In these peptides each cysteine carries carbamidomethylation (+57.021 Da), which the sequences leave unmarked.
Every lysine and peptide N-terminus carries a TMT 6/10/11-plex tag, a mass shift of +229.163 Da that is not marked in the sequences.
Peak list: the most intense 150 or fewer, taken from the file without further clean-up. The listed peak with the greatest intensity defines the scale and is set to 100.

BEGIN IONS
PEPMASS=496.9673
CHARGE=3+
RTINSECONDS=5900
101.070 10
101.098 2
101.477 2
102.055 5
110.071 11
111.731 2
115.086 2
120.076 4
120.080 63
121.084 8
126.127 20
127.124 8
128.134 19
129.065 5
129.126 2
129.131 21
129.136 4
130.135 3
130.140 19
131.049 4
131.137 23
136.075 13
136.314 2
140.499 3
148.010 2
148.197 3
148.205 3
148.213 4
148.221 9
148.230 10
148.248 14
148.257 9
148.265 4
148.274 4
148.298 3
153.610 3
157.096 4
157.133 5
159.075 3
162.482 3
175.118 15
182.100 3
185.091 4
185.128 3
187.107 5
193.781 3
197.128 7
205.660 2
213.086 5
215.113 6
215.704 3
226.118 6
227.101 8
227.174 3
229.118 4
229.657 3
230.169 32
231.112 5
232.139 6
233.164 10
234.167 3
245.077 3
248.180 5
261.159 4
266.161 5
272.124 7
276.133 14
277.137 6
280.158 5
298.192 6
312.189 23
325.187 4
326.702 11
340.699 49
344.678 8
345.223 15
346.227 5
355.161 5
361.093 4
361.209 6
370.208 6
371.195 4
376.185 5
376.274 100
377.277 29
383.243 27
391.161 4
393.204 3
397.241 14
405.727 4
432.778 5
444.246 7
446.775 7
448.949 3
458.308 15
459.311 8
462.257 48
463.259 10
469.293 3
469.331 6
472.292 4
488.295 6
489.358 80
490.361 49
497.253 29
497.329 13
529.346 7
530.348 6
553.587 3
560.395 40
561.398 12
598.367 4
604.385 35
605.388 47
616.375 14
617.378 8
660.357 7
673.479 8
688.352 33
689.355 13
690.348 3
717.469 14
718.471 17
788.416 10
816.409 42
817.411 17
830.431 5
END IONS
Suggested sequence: MTPEQLAIK, 99%
Mods: only the fixed ones
Elemental formula: C61[13C]8H119N13[15N]2O18S
Theoretical neutral mass: 1487.8787 Da
Share of listed intensity explained: 46%
Cleavages seen: 7 of 8
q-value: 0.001
Protein: MPN domain-containing protein (PSMD14, A0ABI7Y6G0)
Residues: 281-289
Taxon: Felis catus
Interpreted peaks:
101.07  imm. Q
102.06  imm. E
126.13  reporter ion
127.12  reporter ion
128.13  reporter ion
129.13  reporter ion
129.13  reporter ion
129.14  reporter ion
130.14  reporter ion
130.14  reporter ion
131.14  reporter ion
230.17  whole tag
355.16  internal-PEQ
361.21  b(1)
376.27  y(1)
377.28  y(1) iso1
444.25  b(2)-H2O
462.26  b(2)
463.26  b(2) iso1
489.36  y(2)
490.36  y(2) iso1
560.40  y(3)
561.40  y(3) iso1
660.36  a(4)
673.48  y(4)
688.35  b(4)
689.36  b(4) iso1
788.42  a(5)
816.41  b(5)
817.41  b(5) iso1

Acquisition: Taxonomy: Felis catus. Conditions of this sample: material: kidney cortex. Proteolytic enzyme: trypsin. The experiment used Orbitrap Fusion Lumos as its mass spectrometer.